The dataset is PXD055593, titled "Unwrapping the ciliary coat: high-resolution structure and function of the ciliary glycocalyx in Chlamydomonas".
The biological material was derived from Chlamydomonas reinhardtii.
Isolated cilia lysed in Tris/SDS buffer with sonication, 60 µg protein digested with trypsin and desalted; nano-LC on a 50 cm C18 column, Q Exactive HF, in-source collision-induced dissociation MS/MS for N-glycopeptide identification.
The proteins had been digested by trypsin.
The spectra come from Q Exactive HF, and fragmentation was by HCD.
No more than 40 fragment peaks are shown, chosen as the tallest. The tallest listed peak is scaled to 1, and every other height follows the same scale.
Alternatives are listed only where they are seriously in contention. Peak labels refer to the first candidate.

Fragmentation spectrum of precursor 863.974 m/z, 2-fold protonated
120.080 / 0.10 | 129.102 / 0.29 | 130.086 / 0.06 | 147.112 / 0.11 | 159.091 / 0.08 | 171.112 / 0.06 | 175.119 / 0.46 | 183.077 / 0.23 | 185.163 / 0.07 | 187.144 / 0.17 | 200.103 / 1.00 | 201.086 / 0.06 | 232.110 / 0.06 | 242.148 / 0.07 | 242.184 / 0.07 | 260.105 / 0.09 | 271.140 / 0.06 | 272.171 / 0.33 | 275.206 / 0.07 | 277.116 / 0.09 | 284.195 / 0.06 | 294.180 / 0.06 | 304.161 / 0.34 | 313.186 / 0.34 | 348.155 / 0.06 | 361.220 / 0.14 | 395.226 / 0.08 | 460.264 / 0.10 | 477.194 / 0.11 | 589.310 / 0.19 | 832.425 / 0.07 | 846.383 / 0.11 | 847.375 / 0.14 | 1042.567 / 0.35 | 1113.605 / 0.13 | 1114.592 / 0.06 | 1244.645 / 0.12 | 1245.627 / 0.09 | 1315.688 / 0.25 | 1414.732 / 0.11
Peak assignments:
175.119  y1 +R
460.264  y3 +WV
589.310  y4 +E
832.425  y6 +KD
1042.567  y8 +PI
1113.605  y9 +A
1244.645  y10 +M
1315.688  y11 +A
200.103  b2 +AQ
313.186  b3 +L
183.077  b2-NH3
395.226  b4-NH3
171.112  internal-VA
242.148  internal-QL
242.184  internal-IK
284.195  internal-LVA
159.091  imm W
Sequence: AQLVAMAPIKDEWVR
Confidence: 0.99
Not ruled out: n/a
Formula: C78H127N21O21S
Theoretical neutral mass: 1725.9236 Da
Share of listed intensity explained: 57%
Bond coverage: 10 of 14
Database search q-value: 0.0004
Source protein: GPR1/FUN34/yaaH family protein (CHLRE_17g700750v5, A8IQG4)
Taxon: Chlamydomonas reinhardtii
Neutral mass: 1725.933 Da